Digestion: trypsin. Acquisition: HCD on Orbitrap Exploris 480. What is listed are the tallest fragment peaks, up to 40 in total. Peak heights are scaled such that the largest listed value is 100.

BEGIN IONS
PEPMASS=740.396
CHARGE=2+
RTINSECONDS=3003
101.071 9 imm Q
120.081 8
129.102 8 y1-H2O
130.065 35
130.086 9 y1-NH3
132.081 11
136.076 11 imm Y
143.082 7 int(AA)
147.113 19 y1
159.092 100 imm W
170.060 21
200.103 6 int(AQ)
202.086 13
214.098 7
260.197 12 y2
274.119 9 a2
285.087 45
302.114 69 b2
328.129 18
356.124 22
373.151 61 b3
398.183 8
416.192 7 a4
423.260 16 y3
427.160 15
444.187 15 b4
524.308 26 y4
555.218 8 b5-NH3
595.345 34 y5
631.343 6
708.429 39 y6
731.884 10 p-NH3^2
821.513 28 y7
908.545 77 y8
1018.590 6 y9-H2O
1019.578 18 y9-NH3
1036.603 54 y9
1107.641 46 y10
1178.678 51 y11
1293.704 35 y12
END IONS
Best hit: WDAAQSLLATYIK [99%]
Chemical formula: C69H106N16O20
Calculated monoisotopic mass: 1478.7769 Da
Matched intensity: 79%
Bonds covered: 12 of 12
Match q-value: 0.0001
Order not shown by the fragments: none